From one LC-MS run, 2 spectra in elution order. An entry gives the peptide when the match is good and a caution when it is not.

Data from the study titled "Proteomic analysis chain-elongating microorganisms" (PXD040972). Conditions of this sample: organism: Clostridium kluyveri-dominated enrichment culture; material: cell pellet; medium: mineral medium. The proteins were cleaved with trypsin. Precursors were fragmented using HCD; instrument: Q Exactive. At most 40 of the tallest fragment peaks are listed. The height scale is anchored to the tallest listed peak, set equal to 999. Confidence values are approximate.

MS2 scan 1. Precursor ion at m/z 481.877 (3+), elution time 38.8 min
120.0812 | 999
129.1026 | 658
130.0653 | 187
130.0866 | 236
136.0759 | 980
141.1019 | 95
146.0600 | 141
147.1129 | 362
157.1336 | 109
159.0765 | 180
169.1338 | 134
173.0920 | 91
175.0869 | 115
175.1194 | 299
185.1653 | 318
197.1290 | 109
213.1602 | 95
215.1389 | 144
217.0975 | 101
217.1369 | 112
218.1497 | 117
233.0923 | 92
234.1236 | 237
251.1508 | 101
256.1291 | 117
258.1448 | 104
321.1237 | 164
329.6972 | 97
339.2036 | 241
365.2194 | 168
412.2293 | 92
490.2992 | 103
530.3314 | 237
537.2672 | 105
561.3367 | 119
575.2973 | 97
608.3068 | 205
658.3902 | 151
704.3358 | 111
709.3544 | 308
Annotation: 147.1129 is y1 +K; 412.2293 is y3 +HQ; 575.2973 is y4 +Y; 704.3358 is y5 +E; 129.1026 is y1-H2O; 130.0866 is y1-NH3; 258.1448 is y2-NH3; 234.1236 is a2; 120.0812 is F immonium; 136.0759 is Y immonium
Leading candidate: NFYDAEEYHQK (85%) / anything else (15%)
Chemical formula: C65H86N16O22
Observed mass: 1442.609 Da
Order taken from the database: N1-E6, H9-Q10

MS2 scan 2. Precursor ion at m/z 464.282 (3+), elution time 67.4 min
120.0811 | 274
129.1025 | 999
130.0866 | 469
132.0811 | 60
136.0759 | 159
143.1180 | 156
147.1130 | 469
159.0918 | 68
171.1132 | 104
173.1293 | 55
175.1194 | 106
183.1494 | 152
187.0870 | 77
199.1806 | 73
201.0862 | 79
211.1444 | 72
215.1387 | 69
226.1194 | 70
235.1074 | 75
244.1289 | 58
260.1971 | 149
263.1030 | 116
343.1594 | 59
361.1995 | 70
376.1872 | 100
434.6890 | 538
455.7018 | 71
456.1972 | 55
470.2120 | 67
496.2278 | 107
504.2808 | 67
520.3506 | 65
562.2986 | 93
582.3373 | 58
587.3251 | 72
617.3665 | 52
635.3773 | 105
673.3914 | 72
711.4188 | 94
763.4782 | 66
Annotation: 147.1130 is y1 +K; 260.1971 is y2 +I; 582.3373 is y10++; 129.1025 is y1-H2O; 130.0866 is y1-NH3; 211.1444 is b2-NH3; 136.0759 is Y immonium
Leading candidate: KVASQIIDYLIK (70%) / anything else (30%)
Observed mass: 1389.824 Da